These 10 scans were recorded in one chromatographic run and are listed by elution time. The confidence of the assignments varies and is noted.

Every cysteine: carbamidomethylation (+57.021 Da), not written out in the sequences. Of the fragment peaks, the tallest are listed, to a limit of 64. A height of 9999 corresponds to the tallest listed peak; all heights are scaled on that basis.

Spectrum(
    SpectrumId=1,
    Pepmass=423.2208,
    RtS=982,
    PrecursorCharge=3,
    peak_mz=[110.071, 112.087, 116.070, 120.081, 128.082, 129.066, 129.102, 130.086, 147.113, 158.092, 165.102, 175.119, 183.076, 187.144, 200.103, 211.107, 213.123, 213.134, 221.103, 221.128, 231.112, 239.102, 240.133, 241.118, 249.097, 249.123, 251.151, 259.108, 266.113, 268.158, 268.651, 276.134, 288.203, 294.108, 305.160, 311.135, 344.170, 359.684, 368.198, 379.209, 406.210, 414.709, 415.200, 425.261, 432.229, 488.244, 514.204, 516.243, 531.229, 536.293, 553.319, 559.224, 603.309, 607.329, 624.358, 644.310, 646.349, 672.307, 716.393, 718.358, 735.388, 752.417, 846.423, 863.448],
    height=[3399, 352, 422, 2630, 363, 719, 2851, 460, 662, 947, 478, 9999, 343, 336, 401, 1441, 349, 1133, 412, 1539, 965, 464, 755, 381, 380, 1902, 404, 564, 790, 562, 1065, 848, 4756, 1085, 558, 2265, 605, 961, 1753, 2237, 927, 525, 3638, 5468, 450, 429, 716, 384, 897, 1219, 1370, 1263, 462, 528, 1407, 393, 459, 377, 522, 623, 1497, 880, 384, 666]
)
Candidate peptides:
#1 KEFQQ(-nh3)AQHLR [0.55]
#2 KEFQ(-nh3)QAQHLR [0.15]
Same sequence; the site is what is uncertain.
Assignments for the leading candidate:
mz,ion
110.07,Imm-H
112.09,Imm-R-NH3
120.08,Imm-F
158.09,y1-NH3
175.12,y1
183.08,internal-Q(-nh3)A
200.10,internal-AQ
213.13,y3 2+
240.13,b2-H2O
241.12,b2-NH3
251.15,internal-HL
268.65,y4-NH3 2+
276.13,internal-FQ
288.20,y2
311.14,internal-QQ(-nh3)A
359.68,y6-NH3 2+
368.20,y6 2+
379.21,internal-QHL
425.26,y3
432.23,y7 2+
516.24,b4-NH3
536.29,y4-NH3
553.32,y4
607.33,y5-NH3
624.36,y5
718.36,y6-NH3
735.39,y6
846.42,y7-NH3
863.45,y7

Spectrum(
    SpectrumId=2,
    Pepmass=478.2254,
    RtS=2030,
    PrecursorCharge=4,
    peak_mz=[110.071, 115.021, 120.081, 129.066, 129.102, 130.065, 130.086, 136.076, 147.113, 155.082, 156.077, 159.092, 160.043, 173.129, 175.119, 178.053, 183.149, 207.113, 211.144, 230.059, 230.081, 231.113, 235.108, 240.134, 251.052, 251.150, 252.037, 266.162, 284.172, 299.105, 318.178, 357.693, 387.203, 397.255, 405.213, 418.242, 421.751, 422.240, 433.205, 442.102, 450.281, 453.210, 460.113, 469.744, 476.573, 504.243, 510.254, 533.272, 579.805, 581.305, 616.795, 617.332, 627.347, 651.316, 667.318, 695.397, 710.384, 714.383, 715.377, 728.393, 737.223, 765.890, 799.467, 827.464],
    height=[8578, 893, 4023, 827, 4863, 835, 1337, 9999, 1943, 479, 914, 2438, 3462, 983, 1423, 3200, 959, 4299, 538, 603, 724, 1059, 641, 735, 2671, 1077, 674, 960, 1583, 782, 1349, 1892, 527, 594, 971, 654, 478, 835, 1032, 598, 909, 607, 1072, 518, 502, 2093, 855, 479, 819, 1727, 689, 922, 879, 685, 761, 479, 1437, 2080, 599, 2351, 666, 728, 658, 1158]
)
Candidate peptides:
#1 AYM(ox)TGPDHGIHPLAN(deam)GGGK [0.90]
#2 AYMTGP(ox)DHGIHPLAN(deam)GGGK [0.05]
Same sequence; the site is what is uncertain.
Assignments for the leading candidate:
mz,ion
110.07,Imm-H
129.10,y1-H2O
130.09,y1-NH3
136.08,Imm-Y
147.11,y1
207.11,a2
235.11,b2
318.18,y4
357.69,y8 2+
433.21,y5
476.57,y15 3+
504.24,y6
510.25,y16 3+
579.81,y12 2+
617.33,y7
714.38,y8

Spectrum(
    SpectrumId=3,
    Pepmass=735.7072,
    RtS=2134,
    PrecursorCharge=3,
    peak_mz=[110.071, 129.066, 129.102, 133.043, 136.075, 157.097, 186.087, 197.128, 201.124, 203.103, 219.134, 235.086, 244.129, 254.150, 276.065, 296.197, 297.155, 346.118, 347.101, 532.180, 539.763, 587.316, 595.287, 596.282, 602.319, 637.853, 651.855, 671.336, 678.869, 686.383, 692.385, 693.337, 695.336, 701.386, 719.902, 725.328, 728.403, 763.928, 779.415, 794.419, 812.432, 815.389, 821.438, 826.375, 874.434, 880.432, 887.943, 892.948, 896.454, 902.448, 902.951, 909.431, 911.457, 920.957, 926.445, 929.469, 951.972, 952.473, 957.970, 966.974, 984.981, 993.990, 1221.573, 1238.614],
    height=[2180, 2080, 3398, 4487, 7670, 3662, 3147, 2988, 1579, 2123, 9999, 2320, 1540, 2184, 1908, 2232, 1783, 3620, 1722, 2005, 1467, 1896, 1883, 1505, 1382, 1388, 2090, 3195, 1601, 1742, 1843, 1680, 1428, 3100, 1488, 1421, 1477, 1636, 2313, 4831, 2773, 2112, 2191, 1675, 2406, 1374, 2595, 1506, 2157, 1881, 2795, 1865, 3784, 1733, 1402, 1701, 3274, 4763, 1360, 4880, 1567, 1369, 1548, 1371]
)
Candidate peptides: not identified

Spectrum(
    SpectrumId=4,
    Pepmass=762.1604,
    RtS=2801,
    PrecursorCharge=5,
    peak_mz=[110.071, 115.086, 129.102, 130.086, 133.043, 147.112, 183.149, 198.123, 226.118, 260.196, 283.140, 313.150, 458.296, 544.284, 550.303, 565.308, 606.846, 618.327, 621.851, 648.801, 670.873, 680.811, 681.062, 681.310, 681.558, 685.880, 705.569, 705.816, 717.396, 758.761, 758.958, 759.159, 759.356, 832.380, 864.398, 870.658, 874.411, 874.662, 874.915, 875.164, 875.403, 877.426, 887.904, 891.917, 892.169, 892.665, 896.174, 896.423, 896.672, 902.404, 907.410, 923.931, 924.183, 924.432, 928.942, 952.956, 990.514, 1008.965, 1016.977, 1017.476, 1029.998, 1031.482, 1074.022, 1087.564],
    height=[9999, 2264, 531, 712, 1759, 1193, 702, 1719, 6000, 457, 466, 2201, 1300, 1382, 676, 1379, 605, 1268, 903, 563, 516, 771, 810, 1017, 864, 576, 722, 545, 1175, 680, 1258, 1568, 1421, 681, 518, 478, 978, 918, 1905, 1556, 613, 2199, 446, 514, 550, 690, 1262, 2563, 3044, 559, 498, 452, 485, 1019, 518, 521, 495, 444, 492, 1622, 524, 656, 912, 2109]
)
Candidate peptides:
#1 PQSPQQRPPLLQQCCNELHQEEPLCVCPTLK with a sodium ion in place of a proton (+21.982 Da) (unlocalised) [0.90]
Assignments:
mz,ion
110.07,Imm-H
129.10,y1-H2O
130.09,y1-NH3
133.04,Imm-C(cam)
147.11,y1
198.12,a2
226.12,b2
260.20,y2
313.15,b3
458.30,y4
544.28,y9 2+
565.31,b10 2+
618.33,y5
621.85,b11 2+
685.88,b12 2+
717.40,y6
758.76,parent-NH3 5+
758.96,parent-NH3 5+ M+1
759.16,parent-NH3 5+ M+2
759.36,parent-NH3 5+ M+3
864.40,b21 3+
877.43,y7
907.41,b22 3+
928.94,y15-H2O 2+
990.51,y8
1031.48,b17 2+
1087.56,y9

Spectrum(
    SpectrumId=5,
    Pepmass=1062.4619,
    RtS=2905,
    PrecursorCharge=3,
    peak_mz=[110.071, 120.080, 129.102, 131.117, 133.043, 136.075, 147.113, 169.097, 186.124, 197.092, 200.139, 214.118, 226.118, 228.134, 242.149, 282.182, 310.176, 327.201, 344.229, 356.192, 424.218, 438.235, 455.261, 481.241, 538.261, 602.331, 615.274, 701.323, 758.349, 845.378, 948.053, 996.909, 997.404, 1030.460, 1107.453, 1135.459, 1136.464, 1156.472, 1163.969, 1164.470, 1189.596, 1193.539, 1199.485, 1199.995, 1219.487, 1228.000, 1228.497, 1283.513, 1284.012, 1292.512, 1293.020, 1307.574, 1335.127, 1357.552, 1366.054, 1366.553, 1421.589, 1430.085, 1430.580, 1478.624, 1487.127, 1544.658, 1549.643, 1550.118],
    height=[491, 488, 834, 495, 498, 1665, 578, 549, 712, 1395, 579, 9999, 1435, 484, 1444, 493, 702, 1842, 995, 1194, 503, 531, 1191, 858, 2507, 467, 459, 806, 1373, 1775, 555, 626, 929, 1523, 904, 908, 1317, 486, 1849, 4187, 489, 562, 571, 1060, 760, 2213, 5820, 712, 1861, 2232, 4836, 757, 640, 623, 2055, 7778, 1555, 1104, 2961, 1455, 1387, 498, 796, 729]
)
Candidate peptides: no confident match

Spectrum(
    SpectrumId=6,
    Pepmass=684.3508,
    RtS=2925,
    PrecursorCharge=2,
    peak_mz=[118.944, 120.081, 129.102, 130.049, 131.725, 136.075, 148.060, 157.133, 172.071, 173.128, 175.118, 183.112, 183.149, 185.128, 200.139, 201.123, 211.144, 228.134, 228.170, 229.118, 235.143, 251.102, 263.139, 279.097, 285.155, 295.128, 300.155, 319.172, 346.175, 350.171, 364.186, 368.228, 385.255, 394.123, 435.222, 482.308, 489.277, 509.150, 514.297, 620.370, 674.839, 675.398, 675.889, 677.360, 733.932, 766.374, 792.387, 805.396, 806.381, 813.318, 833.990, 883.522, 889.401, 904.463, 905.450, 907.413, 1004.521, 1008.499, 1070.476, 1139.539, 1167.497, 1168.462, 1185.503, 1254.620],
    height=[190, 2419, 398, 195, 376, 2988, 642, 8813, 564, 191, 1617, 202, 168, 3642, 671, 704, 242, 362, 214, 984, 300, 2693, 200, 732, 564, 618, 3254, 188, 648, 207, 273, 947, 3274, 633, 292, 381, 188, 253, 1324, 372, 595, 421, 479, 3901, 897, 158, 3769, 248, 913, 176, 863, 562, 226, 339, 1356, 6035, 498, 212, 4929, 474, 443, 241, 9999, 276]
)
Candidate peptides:
#1 ISYVVQ(deam)GMGISGR [0.85]
Assignments:
mz,ion
136.08,Imm-Y
173.13,a2
175.12,y1
183.11,b2-H2O
201.12,b2
319.17,y3
346.18,b3-H2O
364.19,b3
489.28,y5
806.38,y8
905.45,y9
1004.52,y10
1254.62,y12

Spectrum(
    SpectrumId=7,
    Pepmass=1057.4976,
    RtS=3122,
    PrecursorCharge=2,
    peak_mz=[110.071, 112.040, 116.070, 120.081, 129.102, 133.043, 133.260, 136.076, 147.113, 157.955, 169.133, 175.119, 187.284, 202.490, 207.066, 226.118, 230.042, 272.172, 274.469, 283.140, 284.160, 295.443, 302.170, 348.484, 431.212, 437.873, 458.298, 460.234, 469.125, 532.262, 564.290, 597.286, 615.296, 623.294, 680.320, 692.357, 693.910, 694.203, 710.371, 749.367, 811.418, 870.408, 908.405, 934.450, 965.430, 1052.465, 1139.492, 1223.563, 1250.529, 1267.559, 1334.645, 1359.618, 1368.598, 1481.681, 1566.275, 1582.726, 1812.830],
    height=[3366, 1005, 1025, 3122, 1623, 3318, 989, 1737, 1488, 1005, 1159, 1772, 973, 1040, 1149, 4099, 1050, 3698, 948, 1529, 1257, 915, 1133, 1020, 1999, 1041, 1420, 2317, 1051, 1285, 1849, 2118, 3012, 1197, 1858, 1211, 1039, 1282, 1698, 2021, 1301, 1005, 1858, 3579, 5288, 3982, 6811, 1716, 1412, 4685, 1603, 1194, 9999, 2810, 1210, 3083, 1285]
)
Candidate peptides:
#1 STLETTLTQSSGPMGYGMPR [0.99]
Termini: one end was not made by the enzyme
Assignments:
mz,ion
136.08,Imm-Y
175.12,y1
272.17,y2
284.16,b3-H2O
302.17,b3
431.21,b4
460.23,y4
532.26,b5
615.30,b6-H2O
623.29,y5
680.32,y6
908.41,y8
965.43,y9
1052.47,y10
1139.49,y11
1250.53,y12-NH3
1267.56,y12
1368.60,y13
1481.68,y14
1582.73,y15
1812.83,y17

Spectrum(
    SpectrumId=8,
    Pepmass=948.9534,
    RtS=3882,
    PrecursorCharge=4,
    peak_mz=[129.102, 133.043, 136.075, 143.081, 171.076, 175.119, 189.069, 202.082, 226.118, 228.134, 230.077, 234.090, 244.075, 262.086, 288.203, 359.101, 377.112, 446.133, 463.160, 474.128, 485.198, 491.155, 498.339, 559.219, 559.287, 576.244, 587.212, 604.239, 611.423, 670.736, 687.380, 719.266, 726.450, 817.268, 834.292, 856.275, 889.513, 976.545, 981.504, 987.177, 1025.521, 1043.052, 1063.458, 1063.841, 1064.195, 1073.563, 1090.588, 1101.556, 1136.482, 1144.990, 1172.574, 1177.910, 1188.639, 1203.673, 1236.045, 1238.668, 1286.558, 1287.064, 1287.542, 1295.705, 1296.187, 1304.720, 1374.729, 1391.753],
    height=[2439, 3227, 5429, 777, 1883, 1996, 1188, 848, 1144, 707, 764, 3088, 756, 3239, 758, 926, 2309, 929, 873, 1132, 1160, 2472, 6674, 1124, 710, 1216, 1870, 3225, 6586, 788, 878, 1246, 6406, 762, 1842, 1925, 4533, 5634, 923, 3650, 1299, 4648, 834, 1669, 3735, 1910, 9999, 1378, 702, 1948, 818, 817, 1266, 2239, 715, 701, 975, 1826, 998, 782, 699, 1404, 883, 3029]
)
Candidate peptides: unknown

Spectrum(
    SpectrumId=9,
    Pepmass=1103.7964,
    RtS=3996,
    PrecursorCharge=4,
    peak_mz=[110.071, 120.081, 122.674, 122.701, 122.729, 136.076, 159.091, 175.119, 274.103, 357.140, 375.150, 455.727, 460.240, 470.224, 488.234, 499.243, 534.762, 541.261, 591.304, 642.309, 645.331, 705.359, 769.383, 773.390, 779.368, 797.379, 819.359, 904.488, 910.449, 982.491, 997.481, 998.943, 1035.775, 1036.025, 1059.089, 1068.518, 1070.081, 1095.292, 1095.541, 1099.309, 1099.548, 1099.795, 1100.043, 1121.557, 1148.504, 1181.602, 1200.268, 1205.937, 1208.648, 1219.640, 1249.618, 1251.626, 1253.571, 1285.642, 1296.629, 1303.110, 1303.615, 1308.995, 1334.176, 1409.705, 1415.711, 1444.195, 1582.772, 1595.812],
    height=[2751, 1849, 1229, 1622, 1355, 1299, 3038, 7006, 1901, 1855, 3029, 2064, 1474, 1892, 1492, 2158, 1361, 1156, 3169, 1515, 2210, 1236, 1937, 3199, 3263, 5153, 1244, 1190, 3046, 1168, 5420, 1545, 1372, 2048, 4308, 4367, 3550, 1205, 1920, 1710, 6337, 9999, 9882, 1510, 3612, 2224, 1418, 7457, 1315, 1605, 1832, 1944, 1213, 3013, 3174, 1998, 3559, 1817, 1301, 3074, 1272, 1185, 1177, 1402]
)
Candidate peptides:
#1 TGDTIATHPGVAQWFYNDGNQPLVIVSVLDLASHQNQLDR, carrying a sodium ion in place of a proton (+21.982 Da) at an undetermined site [0.90]
Assignments:
mz,ion
110.07,Imm-H
120.08,Imm-F
136.08,Imm-Y
159.09,Imm-W
175.12,y1
274.10,b3
357.14,b4-H2O
375.15,b4
455.73,y7 2+
460.24,a5
470.22,b5-H2O
488.23,b5
499.24,y8 2+
534.76,y9 2+
541.26,b6-H2O
591.30,y10 2+
642.31,b7-H2O
645.33,y5
705.36,y12 2+
769.38,a8
773.39,y6
779.37,b8-H2O
797.38,b8
904.49,y16 2+
910.45,y7
997.48,y8
998.94,b18 2+
1059.09,y19 2+
1068.52,y9
1099.55,parent-NH3 4+
1099.80,parent-NH3 4+ M+1
1100.04,parent-NH3 4+ M+2
1121.56,b12
1148.50,b21 2+
1181.60,y10
1205.94,y32 3+
1208.65,y22 2+
1249.62,b13
1251.63,y33 3+
1253.57,b23 2+
1296.63,y11
1303.11,b24 2+
1303.62,b24 2+ M+1
1309.00,y35 3+
1334.18,y24 2+
1409.71,y12
1415.71,y25 2+
1444.20,b27-NH3 2+
1582.77,b15
1595.81,y14

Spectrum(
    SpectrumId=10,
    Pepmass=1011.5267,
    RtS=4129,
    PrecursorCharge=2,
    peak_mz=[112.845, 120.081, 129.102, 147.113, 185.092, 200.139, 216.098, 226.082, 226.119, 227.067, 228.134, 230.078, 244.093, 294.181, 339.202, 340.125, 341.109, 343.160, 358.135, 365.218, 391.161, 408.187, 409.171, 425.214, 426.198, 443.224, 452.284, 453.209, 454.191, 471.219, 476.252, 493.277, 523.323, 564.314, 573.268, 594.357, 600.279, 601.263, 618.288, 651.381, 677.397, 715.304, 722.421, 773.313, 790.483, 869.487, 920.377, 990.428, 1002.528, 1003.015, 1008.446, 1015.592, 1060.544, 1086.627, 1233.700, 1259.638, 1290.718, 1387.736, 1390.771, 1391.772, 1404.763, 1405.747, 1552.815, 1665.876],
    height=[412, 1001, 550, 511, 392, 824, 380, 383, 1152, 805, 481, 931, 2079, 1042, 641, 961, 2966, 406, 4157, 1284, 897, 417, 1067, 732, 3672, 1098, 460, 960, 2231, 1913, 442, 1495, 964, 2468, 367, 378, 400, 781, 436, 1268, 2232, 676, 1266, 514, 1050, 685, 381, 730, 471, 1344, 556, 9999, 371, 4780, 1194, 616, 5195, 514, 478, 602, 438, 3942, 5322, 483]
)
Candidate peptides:
#1 QN(deam)NIFNGFAPQILAQAFK [0.95]
Assignments:
mz,ion
120.08,Imm-F
129.10,y1-H2O
147.11,y1
200.14,internal-NI-CO
216.10,a2
226.08,b2-H2O
226.12,internal-PQ
227.07,b2-NH3
228.13,internal-NI
230.08,internal-N(deam)N
244.09,b2
294.18,y2
339.20,internal-PQI
340.13,b3-H2O
341.11,b3-NH3
343.16,internal-N(deam)NI
358.14,b3
365.22,y3
443.22,a4
452.28,internal-PQIL
453.21,b4-H2O
454.19,b4-NH3
471.22,b4
476.25,y4-NH3
493.28,y4
523.32,internal-PQILA
564.31,y5
600.28,b5-H2O
601.26,b5-NH3
618.29,b5
651.38,internal-PQILAQ
677.40,y6
715.30,b6-NH3
790.48,y7
990.43,b9-NH3
1002.53,parent-H2O 2+
1003.02,parent-NH3 2+
1015.59,y9
1086.63,y10
1233.70,y11
1290.72,y12
1387.74,y13-NH3
1404.76,y13

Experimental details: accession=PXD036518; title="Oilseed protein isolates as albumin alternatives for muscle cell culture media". Conditions of this sample: organism: Brassica napus; material: rapeseed protein isolate; extract: alkaline extraction, acid precipitation, soluble at pH 7.2, ultrafiltration 3 kDa. Proteins were cut into peptides with trypsin. For these measurements the instrument was Orbitrap Exploris 480 and fragmentation was done by HCD.